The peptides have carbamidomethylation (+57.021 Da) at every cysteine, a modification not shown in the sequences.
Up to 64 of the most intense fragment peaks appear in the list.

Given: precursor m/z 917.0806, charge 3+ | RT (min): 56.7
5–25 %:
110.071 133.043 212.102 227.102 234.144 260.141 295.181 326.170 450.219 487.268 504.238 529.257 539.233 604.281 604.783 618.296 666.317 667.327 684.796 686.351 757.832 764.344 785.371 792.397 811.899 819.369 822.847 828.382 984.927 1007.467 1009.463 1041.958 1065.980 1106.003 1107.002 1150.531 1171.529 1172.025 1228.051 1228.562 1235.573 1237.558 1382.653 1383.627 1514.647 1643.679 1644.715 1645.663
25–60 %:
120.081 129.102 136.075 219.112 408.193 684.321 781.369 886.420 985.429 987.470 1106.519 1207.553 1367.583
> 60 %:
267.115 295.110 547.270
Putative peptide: YMIMKNPEVEFCGYTTTHPSESK [high, 99%]
Elemental formula: C120H181N29O39S3
Calculated monoisotopic mass: 2748.2234 Da
Mass error: -1.2 ppm
Intensity explained: 87%
Bonds covered: 18 of 22
Source protein: DNA-directed RNA polymerases I and III subunit RPAC2 (POLR1D, P0DPB6)
Organism: Homo sapiens
Measured neutral mass: 2748.220 Da
Peak identities:
ion	m/z
y2	234.144
y4	450.219
y5	547.270
y6	684.321
y7	785.371
y8	886.420
y9	987.470
y10	1150.531
y11	1207.553
y11++	604.281
y12	1367.583
y13	1514.647
y13++	757.832
y14	1643.679
y17++	984.927
y18++	1041.958
y19++	1106.003
y20++	1171.529
y21++	1228.051
b2	295.110
b3	408.193
b4	539.233
b5	667.327
b6	781.369
b8	1007.467
b8++	504.238
b9	1106.519
b10	1235.573
b10++	618.296
b11	1382.653
y1-H2O	129.102
y5-H2O	529.257
y6-H2O	666.317
b6-NH3	764.344
a2	267.115
int NP	212.102
int PE	227.102
int MK	260.141
int PEV	326.170
int IMKN	487.268
immonium H	110.071
immonium F	120.081
immonium C(cam)	133.043
immonium Y	136.075
y11++ isotope	604.783
y17++ isotope	985.429
y20++ isotope	1172.025
y21++ isotope	1228.562

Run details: In terms of species, the sample is from Homo sapiens. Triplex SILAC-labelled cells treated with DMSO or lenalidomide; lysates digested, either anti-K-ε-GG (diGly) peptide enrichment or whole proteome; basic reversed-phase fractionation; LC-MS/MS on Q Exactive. Sample details: extract: whole proteome; method: triplex SILAC (light/medium/heavy), basic reversed-phase fractionation, Q Exactive; silac mix: light lenalidomide 1 uM, medium lenalidomide 10 uM, heavy DMSO; fraction: 10. Digest: trypsin. The spectra were recorded with HCD fragmentation.